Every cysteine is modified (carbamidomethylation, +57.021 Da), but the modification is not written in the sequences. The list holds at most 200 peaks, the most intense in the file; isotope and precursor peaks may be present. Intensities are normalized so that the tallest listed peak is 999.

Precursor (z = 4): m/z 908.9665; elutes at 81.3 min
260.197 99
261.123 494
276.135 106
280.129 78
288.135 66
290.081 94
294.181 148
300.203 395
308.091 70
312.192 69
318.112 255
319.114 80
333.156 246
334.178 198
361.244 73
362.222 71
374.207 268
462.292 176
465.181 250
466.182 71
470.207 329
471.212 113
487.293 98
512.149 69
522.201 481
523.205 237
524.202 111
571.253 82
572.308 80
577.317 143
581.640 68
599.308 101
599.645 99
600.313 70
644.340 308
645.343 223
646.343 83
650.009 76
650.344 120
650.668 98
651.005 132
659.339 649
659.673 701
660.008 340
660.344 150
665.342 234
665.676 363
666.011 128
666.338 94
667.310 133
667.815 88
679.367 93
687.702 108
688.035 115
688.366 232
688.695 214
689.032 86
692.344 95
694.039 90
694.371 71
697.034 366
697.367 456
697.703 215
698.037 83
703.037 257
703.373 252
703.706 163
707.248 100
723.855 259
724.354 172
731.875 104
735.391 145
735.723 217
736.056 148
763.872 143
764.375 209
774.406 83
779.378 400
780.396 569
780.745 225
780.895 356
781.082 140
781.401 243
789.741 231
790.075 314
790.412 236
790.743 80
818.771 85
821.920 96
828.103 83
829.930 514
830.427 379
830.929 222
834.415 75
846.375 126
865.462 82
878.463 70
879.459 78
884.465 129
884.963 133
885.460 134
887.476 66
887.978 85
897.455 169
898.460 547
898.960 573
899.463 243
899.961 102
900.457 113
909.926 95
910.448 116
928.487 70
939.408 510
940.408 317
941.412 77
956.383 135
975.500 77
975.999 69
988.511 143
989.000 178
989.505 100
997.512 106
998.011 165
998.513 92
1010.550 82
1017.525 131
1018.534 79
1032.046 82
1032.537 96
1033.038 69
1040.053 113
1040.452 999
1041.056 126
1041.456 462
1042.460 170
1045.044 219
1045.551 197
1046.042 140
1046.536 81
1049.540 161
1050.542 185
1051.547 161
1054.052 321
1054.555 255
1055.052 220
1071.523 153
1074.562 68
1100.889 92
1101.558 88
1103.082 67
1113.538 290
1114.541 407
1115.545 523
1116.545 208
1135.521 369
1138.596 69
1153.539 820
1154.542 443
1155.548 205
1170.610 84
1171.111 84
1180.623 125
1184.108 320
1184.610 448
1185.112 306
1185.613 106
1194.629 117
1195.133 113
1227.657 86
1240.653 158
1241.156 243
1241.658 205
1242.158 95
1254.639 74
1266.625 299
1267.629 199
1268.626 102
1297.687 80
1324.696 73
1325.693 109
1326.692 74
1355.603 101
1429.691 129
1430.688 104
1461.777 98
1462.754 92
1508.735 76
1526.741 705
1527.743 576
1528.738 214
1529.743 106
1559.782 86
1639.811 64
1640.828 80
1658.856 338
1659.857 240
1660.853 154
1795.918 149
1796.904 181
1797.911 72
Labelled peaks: y2+ 260.197 | y3+ 361.244 | y4+ 462.292 | y5+ 577.317 | y6+ 692.344 | y7+ 779.378 | y8+ 939.408 | y8++ 470.207 | y9+ 1040.452 | y10+ 1153.539 | y11+ 1266.625 | y12+ 1429.691 | y13+ 1526.741 | y13++ 763.872 | y14+ 1639.811 | b3+ 334.178 | b11++ 667.310 | b12++ 723.855 | b13+ 1559.782 | b13++ 780.396 | b14+ 1658.856 | b14++ 829.930 | b15+ 1795.918 | b15++ 898.460 | b15+++ 599.308 | b17++ 997.512 | b17+++ 665.342 | b18++ 1054.052 | b18+++ 703.037 | b19+++ 735.391 | b20++ 1184.108 | b20+++ 789.741 | b21++ 1240.653 | y10-H2O+ 1135.521 | y13-H2O+ 1508.735 | b14-H2O+ 1640.828 | b17-H2O++ 988.511 | b17-NH3++ 989.000 | b18-H2O++ 1045.044 | PY internal 261.123 | PTL-H2O internal 294.181 | PTL internal 312.192 | LPY internal 374.207 | LPYI internal 487.293 | PTLPY internal 572.308 | b15+++ isotope 599.645 | b17+++ isotope 665.676 | b17+++ 2nd isotope 666.011 | b11++ isotope 667.815 | b18+++ isotope 703.373 | b18+++ 2nd isotope 703.706 | b12++ isotope 724.354 | b19+++ isotope 735.723 | b19+++ 2nd isotope 736.056 | y13++ isotope 764.375 | b13++ isotope 780.895 | b13++ 2nd isotope 781.401 | b20+++ isotope 790.075 | b20+++ 2nd isotope 790.412 | b20+++ 3rd isotope 790.743 | b14++ isotope 830.427 | b14++ 2nd isotope 830.929 | b15++ isotope 898.960 | b15++ 2nd isotope 899.463 | b15++ 3rd isotope 899.961 | y8+ isotope 940.408 | y8+ 2nd isotope 941.412 | b17-NH3++ isotope 989.505 | b17++ isotope 998.011 | b17++ 2nd isotope 998.513 | y9+ isotope 1041.456 | y9+ 2nd isotope 1042.460 | b18-H2O++ isotope 1045.551 | b18++ isotope 1054.555 | b18++ 2nd isotope 1055.052 | y10+ isotope 1154.542 | y10+ 2nd isotope 1155.548 | b20++ isotope 1184.610 | b20++ 2nd isotope 1185.112 | b20++ 3rd isotope 1185.613 | b21++ isotope 1241.156 | b21++ 2nd isotope 1241.658 | b21++ 3rd isotope 1242.158 | y11+ isotope 1267.629 | y11+ 2nd isotope 1268.626 | y12+ isotope 1430.688 | y13+ isotope 1527.743 | y13+ 2nd isotope 1528.738 | y13+ 3rd isotope 1529.743 | b14+ isotope 1659.857 | b14+ 2nd isotope 1660.853
Suggested sequence: SFVAHEDYIRDIIVHPTLPYILTCSDDTTIK [firm, 99%]
Modified residues: only the fixed ones | Elemental formula: C164H254N40O51S | Theoretical neutral mass: 3631.8232 Da | Precursor mass error: +3.8 ppm | Share of listed intensity explained: 58% | Backbone bonds with an ion: 19 of 30 | Taxon: Entamoeba histolytica

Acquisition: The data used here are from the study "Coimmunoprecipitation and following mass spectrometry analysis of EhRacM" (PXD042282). Sample species: Entamoeba histolytica HM-1:IMSS. Sample details: strain: HM-1:IMSS; material: trophozoites; genotype: empty vector (pEhEx-HA mock); treatment: DSP crosslinking; medium: BIS medium; extract: anti-HA co-immunoprecipitation eluate. Digestion of the proteins employed trypsin. Data were collected on Orbitrap Fusion Lumos.